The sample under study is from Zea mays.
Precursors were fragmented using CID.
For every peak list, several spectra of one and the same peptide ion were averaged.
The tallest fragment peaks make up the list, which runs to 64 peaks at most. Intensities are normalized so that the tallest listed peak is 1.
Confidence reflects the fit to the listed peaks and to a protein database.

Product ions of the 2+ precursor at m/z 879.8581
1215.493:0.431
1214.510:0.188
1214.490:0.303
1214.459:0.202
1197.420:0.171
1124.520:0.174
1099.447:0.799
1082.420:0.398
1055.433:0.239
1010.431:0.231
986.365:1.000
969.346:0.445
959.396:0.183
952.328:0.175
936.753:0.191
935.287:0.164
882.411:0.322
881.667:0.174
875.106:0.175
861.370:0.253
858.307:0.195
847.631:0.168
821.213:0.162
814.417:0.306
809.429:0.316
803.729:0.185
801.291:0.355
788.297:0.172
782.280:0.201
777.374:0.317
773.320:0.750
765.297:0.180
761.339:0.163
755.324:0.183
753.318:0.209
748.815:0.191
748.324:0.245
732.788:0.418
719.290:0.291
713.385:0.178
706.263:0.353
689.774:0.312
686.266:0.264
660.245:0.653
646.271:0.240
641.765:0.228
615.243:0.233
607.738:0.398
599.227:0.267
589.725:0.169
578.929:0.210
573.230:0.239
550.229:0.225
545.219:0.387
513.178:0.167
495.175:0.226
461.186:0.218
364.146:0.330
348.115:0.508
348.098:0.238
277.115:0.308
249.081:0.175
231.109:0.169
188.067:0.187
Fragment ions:
545.219 → y4
660.245 → y5
773.320 → y6
686.266 → b6
801.291 → b7
858.307 → b8
986.365 → b9
1099.447 → b10
1214.490 → b11
277.115 → y2-18
364.146 → y3-18
755.324 → y6-18
1055.433 → y9-18
969.346 → b9-17
1082.420 → b10-17
1215.493 → b11 13C
Best match: DVDQNNDGQIDYSEF (0.90)
Molecular formula: C73H103N19O32
Calculated mass: 1757.7017 Da
Share of listed intensity explained: 39%
Order taken from the database: D1-N6, Y12-F15